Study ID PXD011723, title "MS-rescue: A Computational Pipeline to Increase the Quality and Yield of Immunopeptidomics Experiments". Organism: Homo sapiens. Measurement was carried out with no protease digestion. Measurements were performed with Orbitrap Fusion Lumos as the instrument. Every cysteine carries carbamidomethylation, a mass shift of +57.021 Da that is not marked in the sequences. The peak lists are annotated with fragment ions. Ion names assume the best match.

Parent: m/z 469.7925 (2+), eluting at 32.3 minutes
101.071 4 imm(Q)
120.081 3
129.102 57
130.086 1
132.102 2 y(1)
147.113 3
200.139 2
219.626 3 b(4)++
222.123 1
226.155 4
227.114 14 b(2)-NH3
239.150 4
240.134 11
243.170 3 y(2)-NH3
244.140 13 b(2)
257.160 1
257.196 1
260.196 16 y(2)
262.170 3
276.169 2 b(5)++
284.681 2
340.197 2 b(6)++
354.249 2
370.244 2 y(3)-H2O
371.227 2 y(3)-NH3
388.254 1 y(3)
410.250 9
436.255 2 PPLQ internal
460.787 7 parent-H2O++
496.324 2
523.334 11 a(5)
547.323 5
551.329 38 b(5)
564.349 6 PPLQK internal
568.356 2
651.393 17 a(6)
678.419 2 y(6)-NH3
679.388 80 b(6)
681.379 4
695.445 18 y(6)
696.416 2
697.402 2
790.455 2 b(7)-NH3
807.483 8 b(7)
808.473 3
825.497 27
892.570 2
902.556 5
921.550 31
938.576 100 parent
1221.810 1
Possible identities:
1. SRPPLQKL 0.99
Modifications: none | Chemical formula: C42H75N13O11 | Share of listed intensity explained: 65% | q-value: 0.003 | Protein match: Glutamate-rich protein 5 (ERICH5, Q6P6B1) | Location: 58-65 | Protein's organism: Homo sapiens | Residues the ladder does not order: S1-R2